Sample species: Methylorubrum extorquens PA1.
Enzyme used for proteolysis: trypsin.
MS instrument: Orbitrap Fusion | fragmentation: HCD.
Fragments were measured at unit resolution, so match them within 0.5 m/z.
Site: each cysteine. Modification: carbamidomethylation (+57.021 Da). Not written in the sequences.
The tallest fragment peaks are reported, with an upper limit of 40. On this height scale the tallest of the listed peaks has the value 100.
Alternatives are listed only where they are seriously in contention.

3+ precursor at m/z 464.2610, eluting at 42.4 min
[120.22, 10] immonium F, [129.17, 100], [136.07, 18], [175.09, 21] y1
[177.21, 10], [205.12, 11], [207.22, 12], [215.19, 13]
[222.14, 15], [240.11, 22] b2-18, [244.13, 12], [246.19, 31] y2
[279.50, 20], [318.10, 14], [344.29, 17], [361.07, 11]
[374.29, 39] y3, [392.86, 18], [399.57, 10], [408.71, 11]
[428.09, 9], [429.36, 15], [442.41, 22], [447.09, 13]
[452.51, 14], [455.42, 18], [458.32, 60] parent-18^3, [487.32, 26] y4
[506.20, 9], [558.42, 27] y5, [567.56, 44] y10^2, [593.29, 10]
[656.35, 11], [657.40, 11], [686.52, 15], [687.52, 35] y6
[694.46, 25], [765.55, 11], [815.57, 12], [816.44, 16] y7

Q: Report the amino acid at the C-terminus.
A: Arginine, written R.

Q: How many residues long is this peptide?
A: Length: 12 residues.

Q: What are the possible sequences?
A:
1) EKGFLEEALKAR	secure

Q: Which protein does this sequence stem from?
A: Putative aliphatic sulfonates-binding protein (KEC54_01430, A0AAX3WFX3), residues 48 to 59 (other genes whose proteins hold it: 2).